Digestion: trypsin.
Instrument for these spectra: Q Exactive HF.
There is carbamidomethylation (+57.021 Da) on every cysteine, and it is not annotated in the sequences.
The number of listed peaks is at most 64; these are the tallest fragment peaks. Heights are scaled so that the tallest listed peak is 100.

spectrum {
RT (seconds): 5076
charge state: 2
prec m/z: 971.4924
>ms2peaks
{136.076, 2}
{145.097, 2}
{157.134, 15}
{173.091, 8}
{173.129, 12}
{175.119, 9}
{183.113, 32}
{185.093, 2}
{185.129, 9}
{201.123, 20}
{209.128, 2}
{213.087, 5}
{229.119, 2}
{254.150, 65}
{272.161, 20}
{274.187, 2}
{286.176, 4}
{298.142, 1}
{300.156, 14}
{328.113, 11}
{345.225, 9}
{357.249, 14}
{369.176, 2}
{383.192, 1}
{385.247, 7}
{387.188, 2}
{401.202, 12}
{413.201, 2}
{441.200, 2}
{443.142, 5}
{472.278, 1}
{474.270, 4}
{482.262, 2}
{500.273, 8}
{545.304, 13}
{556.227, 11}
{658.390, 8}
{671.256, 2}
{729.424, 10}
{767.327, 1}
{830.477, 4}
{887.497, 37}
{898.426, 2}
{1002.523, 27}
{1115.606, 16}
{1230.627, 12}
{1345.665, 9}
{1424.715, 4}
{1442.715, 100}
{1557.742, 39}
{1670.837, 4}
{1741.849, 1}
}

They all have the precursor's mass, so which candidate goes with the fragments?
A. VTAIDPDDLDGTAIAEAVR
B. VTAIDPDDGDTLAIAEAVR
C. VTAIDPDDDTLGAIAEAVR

Option A.

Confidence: near certain
Fragment annotation: 145.097 int TA-CO, 157.134 int AI-CO, 173.091 int TA, 173.129 a2, 175.119 y1, 183.113 b2-H2O, 185.093 int DP-CO, 185.129 int AI, 201.123 b2, 213.087 int DP, 229.119 int ID, 254.150 b3-H2O, 272.161 b3, 274.187 y2, 286.176 int TAI, 300.156 int AID, 328.113 int DPD, 345.225 y3, 357.249 a4, 385.247 b4, 387.188 int LDGT, 401.202 int TAID, 441.200 int IDPD, 443.142 int DPDD, 472.278 a5, 474.270 y4, 482.262 b5-H2O, 500.273 b5, 545.304 y5, 556.227 int PDDLD, 658.390 y6, 729.424 y7, 830.477 y8, 887.497 y9, 1002.523 y10, 1115.606 y11, 1230.627 y12, 1345.665 y13, 1424.715 y14-H2O, 1442.715 y14, 1557.742 y15, 1670.837 y16, 1741.849 y17